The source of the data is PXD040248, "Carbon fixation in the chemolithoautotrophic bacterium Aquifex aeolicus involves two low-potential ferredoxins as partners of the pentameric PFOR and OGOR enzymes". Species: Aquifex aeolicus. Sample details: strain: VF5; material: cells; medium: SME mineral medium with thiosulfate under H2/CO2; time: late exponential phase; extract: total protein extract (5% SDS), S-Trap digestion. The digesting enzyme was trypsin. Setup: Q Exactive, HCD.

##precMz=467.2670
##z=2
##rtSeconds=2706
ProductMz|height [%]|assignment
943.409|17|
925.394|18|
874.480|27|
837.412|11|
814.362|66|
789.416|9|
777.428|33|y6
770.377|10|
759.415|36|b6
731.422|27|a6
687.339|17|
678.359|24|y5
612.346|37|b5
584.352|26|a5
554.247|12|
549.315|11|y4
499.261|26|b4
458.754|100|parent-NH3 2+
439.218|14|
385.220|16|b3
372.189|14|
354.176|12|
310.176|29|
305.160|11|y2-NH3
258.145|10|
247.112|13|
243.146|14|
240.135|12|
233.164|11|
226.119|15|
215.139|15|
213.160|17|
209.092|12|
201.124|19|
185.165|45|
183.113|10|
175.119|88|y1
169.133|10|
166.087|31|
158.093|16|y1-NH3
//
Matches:
#1 RVENLFR | very high
Mods: none | Elemental formula: C41H68N14O11 | Theoretical neutral mass: 932.5192 Da | Precursor error: +0.3 ppm | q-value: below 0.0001 | Protein: Glycine--tRNA ligase beta subunit (glyS, O67898) | Species: Aquifex aeolicus | Residues whose order the peaks leave open: none
Further peaks fit a co-eluting peptide: VLNKEPYDYEK [z=3] - 213.160 -> b2 | 439.218 -> y3 | 554.247 -> y4 | 814.362 -> y6 | 943.409 -> y7